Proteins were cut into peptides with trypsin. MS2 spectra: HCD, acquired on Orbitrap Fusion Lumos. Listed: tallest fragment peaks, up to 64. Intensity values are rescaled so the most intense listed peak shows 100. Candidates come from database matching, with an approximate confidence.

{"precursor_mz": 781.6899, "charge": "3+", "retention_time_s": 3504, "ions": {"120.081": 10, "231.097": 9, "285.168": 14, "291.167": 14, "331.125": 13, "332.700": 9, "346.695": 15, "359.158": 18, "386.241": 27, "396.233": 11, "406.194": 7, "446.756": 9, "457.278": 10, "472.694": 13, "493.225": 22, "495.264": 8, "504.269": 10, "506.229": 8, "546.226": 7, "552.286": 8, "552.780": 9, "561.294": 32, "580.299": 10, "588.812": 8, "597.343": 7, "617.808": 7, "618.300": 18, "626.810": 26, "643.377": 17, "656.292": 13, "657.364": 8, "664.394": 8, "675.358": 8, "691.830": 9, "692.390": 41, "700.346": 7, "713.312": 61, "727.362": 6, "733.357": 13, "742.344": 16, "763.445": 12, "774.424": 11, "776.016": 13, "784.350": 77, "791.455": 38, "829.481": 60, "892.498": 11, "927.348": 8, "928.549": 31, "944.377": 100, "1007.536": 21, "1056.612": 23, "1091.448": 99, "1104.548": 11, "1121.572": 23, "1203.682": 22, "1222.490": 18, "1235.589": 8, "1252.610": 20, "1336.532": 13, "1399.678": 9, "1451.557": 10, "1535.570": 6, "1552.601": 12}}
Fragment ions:
291.167,y3 +GSK
406.194,y4 +D
493.225,y5 +S
656.292,y6 +Y
713.312,y7 +G
784.350,y8 +A
944.377,y9 +C(cam)
472.694,y9++
1091.448,y10 +F
546.226,y10++
1222.490,y11 +M
1336.532,y12 +N
1451.557,y13 +D
1552.601,y14 +T
285.168,b2 +QR
692.390,b7
346.695,b7++
791.455,b8 +V
396.233,b8++
892.498,b9 +T
446.756,b9++
1007.536,b10 +D
504.269,b10++
1121.572,b11 +N
561.294,b11++
1252.610,b12 +M
626.810,b12++
1399.678,b13 +F
700.346,b13++
927.348,y9-NH3
1535.570,y14-NH3
675.358,b7-NH3
774.424,b8-NH3
495.264,b10-H2O++
1104.548,b11-NH3
552.286,b11-H2O++
552.780,b11-NH3++
1235.589,b12-NH3
617.808,b12-H2O++
618.300,b12-NH3++
691.830,b13-NH3++
664.394,a7
776.016,prec-NH3+++
331.125,internal TDN
120.081,Imm-F
Best match: QRPGGPVVTDNMFC(cam)AGYSDGSK 99%
Precursor mass error: +2.5 ppm
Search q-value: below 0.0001
Neutral mass: 2342.048 Da
Residues the ladder does not order: Q1-R2, P3-V7, G20-K22
Further peaks fit a co-eluting peptide: TEQFQVSVSVAPAAK, 2+, precursor 781.42. Ions: b2 231.097, b3 359.158, y4 386.241, y5 457.278, b4 506.229, y7 643.377, b6 733.357, y9 829.481, y10 928.549, y11 1056.612, y12 1203.682